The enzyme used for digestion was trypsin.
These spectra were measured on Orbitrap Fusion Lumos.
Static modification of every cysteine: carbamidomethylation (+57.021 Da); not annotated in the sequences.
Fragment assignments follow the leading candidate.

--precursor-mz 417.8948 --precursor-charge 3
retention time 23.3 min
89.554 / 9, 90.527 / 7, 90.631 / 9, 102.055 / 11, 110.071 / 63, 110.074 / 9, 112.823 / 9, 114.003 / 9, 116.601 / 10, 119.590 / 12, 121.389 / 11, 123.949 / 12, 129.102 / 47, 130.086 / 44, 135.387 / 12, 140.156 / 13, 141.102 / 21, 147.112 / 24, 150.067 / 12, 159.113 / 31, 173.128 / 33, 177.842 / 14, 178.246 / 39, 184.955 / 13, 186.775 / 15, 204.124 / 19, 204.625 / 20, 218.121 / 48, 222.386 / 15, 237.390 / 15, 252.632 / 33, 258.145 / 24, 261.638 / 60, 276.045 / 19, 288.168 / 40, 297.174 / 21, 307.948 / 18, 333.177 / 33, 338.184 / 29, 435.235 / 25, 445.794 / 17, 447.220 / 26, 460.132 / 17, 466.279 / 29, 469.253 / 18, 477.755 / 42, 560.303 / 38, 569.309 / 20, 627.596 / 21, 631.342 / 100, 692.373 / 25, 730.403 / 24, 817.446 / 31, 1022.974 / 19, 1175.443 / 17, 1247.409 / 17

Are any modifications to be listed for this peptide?
No reportable modification.

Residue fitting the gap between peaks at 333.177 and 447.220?
The distance between the peaks is 114.043, which fits the residue mass of asparagine (N), 114.043.

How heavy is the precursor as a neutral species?
1250.663 Da = 3 × (m/z − 1.00728).

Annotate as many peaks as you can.
y6 = 631.342; H immonium = 110.071; b5++ = 261.638; b4++ = 218.121; y1-H2O = 129.102; y1-NH3 = 130.086; y9++ = 477.755; y5 = 560.303; y3 = 333.177; b5-H2O++ = 252.632; y8 = 817.446; int(SIH) = 338.184; y4 = 447.220; b7 = 692.373; b4 = 435.235; y1 = 147.112; y7 = 730.403; y2-H2O = 258.145; E immonium = 102.055

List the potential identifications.
PSIHSVALNGEK
P(correct): 99%

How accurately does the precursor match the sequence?
Since the calculated m/z is 417.8946, the error works out to +0.5 ppm.

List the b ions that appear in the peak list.
b4, b5 and b7.

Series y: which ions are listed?
y1, y3, y4, y5, y6, y7, y8 and y9.